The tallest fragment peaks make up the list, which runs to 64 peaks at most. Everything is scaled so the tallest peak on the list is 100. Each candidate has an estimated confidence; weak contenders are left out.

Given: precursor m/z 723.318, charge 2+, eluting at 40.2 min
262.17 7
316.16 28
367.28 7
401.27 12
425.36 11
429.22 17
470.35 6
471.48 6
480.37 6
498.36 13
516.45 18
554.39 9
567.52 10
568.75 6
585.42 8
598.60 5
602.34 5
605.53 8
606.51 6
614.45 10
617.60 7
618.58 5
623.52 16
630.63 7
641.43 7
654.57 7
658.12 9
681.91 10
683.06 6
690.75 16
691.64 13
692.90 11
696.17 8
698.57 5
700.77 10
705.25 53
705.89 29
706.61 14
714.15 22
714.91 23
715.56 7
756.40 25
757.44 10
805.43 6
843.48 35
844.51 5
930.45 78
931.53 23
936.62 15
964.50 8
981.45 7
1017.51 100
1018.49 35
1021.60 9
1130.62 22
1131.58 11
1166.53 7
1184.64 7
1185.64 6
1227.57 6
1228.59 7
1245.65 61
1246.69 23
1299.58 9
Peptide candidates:
- SIDLSSSDSEYDK (99%)
Elemental formula: C59H92N14O28; Cleavages seen: 11 of 12
Peaks accounted for: 262.17: y2; 316.16: b3; 401.27: a4; 425.36: y3; 429.22: b4; 498.36: b5-18; 516.45: b5; 554.39: y4; 585.42: b6-18; 614.45: y11-18^2; 623.52: y11^2; 641.43: y5; 756.40: y6; 757.44: y6 isotope; 805.43: b8; 843.48: y7; 844.51: y7 isotope; 930.45: y8; 931.53: y8 isotope; 1017.51: y9; 1018.49: y9 isotope; 1021.60: b10; 1130.62: y10; 1131.58: y10 isotope; 1166.53: b11-18; 1184.64: b11; 1185.64: b11 isotope; 1227.57: y11-18; 1228.59: y11-17; 1245.65: y11; 1246.69: y11 isotope; 1299.58: b12

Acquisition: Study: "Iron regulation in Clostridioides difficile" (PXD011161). The material is from Clostridioides difficile 050-P50-2011. Sample details: material: cells (cytoplasmic proteome); genotype: wild type; treatment: high iron; dose: 15 µM iron; time: exponential growth phase; medium: Clostridium difficile minimal medium (CDMM). The protease used was trypsin. Spectra were recorded on LTQ Orbitrap Elite using CID fragmentation. The fragment scans are low resolution (about ±0.5 m/z).